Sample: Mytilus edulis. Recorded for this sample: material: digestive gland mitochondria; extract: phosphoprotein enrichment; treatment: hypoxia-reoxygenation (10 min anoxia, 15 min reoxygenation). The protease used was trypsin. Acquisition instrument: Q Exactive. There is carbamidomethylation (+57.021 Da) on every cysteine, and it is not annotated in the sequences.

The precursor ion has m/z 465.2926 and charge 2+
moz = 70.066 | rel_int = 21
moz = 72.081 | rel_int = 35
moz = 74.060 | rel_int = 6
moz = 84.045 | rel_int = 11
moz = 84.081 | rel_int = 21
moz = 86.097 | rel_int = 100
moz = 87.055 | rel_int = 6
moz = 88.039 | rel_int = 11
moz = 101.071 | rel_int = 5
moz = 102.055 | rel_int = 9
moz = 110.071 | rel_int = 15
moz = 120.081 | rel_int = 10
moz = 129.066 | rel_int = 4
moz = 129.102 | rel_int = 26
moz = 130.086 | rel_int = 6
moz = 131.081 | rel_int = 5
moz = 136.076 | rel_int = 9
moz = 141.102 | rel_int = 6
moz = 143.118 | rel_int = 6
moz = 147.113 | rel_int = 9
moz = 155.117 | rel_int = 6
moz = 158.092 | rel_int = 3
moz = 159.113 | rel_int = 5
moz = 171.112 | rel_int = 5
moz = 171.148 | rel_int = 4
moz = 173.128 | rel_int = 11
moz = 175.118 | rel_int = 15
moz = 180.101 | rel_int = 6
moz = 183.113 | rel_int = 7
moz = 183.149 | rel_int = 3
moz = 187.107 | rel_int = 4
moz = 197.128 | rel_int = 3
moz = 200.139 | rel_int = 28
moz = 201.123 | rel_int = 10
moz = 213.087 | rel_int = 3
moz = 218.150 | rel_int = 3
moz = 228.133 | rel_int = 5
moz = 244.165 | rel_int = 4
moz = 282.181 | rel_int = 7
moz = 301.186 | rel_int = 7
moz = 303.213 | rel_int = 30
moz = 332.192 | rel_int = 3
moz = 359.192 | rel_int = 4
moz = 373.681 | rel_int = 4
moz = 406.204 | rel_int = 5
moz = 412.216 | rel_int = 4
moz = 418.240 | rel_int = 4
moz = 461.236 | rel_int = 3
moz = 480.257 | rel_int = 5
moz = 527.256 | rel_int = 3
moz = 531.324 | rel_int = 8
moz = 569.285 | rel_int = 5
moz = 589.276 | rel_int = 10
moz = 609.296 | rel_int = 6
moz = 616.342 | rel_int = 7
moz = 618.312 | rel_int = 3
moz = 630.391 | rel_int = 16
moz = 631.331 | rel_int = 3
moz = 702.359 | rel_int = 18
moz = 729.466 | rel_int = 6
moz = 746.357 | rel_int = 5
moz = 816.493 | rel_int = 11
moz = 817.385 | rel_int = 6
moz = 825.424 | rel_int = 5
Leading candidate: LSVVIDKR (confident, 99%)
PTMs: none; Elemental formula: C41H76N12O12; Source protein: PLXNA (MEDL_1020, A0A8S3PQ76); Neutral mass: 928.571 Da; Residues whose order the peaks leave open: none
Annotation: [(175.12, "y1"), (303.21, "y2"), (418.24, "y3"), (531.32, "y4"), (630.39, "y5"), (729.47, "y6"), (816.49, "y7"), (201.12, "b2"), (158.09, "y1-NH3"), (183.11, "b2-H2O"), (282.18, "b3-H2O"), (173.13, "a2"), (159.11, "int. SV-CO"), (187.11, "int. SV"), (72.08, "imm(V)"), (84.08, "imm(K-NH3)"), (86.10, "imm(L/I)"), (88.04, "imm(D)")]